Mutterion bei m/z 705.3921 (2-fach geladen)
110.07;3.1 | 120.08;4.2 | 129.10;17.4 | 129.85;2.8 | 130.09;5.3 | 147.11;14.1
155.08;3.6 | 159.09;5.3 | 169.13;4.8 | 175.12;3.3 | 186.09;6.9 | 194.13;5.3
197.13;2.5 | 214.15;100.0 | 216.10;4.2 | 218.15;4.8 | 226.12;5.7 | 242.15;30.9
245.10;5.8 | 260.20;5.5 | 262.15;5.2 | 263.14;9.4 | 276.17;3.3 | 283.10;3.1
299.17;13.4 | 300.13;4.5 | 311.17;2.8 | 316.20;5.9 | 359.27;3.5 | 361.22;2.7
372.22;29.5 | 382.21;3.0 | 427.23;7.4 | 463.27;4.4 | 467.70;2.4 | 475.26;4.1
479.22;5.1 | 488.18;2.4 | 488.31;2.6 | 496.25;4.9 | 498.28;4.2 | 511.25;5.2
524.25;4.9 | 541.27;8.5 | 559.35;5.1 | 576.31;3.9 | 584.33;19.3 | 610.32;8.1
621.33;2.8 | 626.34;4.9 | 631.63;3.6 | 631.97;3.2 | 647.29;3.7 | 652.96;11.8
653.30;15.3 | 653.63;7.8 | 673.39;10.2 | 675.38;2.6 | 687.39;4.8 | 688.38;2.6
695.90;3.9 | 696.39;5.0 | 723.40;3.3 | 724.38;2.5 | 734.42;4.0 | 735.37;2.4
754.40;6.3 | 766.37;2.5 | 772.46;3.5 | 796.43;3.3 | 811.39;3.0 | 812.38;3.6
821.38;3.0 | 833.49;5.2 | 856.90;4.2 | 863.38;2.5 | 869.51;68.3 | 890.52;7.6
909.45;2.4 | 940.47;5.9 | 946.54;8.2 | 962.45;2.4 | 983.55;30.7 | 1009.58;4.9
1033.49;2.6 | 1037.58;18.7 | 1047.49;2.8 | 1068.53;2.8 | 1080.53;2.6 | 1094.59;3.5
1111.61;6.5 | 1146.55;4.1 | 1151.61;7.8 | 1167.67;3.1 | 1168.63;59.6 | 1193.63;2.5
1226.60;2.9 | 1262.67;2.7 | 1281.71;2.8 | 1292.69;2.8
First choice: [Carbamidomethyl]-ALGQNPVNAEVLK
Chance of being right: 0.80
Runners-up: nothing close
Assignments:
129.10,y1-H2O
130.09,y1-NH3
147.11,y1
169.13,int. PV-CO
186.09,int. GQ
197.13,int. PV
214.15,a2
242.15,b2
260.20,y2
299.17,b3
300.13,int. GQN
311.17,int. NPV
359.27,y3
382.21,int. PVNA
427.23,b4
488.31,y4
511.25,int. PVNAE
524.25,b5-NH3
541.27,b5
559.35,y5
610.32,int. PVNAEV
673.39,y6
696.39,precursor-H2O(2+)
772.46,y7
869.51,y8
983.55,y9
1094.59,y10-NH3
1111.61,y10
1151.61,y11-NH3
1168.63,y11
1281.71,y12

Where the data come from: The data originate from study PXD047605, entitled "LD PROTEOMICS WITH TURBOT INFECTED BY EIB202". The sample comes from Scophthalmus maximus. Experimental condition: material: liver lipid droplets; time: 48 hours post-injection; treatment: PBS injection (control). For digestion, trypsin was used. Precursors were fragmented using HCD; instrument: Q Exactive HF.